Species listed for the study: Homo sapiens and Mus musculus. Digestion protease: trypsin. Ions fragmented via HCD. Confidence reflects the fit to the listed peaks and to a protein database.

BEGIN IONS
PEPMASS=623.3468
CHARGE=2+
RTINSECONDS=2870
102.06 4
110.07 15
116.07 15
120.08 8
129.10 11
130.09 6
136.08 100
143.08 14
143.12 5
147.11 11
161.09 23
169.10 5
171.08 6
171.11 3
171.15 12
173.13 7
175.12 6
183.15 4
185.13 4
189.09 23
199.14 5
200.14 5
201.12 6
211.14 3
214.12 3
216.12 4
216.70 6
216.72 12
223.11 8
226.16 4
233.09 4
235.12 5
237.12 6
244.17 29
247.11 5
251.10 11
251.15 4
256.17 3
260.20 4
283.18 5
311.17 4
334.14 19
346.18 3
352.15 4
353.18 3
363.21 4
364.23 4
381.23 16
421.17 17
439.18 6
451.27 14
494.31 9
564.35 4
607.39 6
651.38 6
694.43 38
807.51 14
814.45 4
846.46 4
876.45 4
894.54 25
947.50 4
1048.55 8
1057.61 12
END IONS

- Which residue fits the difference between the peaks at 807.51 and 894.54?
  With a residue mass of 87.03, serine (S) matches the gap of 87.03.

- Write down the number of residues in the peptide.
  Residue count: 11.

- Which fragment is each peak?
  y1: 147.11
y2: 244.17
y3: 381.23
y4: 494.31
y5: 607.39
y6: 694.43
y7: 807.51
y8: 894.54
y9: 1057.61
b2: 189.09
b3: 352.15
b4: 439.18
y1-H2O: 129.10
y1-NH3: 130.09
y2-H2O: 226.16
y3-H2O: 363.21
b2-H2O: 171.08
b3-H2O: 334.14
b4-H2O: 421.17
a2: 161.09
int. SI-CO: 173.13
int. SI: 201.12
int. YS-CO: 223.11
int. YS-H2O: 233.09
int. HP: 235.12
int. YS: 251.10
int. IH: 251.15
int. IIH: 364.23
int. SIIH: 451.27
immonium H: 110.07
immonium Y: 136.08

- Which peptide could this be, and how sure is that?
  {"STYSISIIHPK": "high, 99%"}

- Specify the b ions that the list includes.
  b2, b3 and b4.

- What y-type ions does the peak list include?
  y1, y2, y3, y4, y5, y6, y7, y8 and y9.

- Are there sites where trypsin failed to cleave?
  There are none.